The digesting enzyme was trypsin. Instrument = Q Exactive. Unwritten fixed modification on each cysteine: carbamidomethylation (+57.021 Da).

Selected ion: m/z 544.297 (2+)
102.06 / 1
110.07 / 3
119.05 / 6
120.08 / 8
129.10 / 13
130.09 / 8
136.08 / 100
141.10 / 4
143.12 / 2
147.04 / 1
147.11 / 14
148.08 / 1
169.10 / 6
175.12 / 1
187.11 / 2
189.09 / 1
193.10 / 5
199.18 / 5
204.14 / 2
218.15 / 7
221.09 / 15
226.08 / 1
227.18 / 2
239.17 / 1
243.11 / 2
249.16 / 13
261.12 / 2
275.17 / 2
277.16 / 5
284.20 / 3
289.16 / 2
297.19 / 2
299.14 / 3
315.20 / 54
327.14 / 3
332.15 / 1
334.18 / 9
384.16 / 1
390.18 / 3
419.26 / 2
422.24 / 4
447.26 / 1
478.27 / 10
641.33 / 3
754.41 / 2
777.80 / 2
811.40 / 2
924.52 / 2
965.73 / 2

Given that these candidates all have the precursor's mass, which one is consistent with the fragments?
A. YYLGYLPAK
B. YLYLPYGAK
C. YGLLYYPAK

C fits best. How many b and y ions match? 5 for A, 5 for B and 10 for C.

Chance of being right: 99%
Annotation: 129.10 [y(1)-H2O+], 130.09 [y(1)-NH3+], 136.08 [immonium Y], 141.10 [PA-CO internal], 147.11 [y(1)+], 169.10 [PA internal], 193.10 [a(2)+], 199.18 [LL-CO internal], 218.15 [y(2)+], 221.09 [b(2)+], 227.18 [LL internal], 249.16 [LY-CO internal], 261.12 [YP internal], 277.16 [LY internal], 284.20 [GLL internal], 297.19 [y(3)-H2O+], 299.14 [YY-CO internal], 315.20 [y(3)+], 327.14 [YY internal], 334.18 [b(3)+], 419.26 [a(4)+], 447.26 [b(4)+], 478.27 [y(4)+], 641.33 [y(5)+], 754.41 [y(6)+], 924.52 [y(8)+]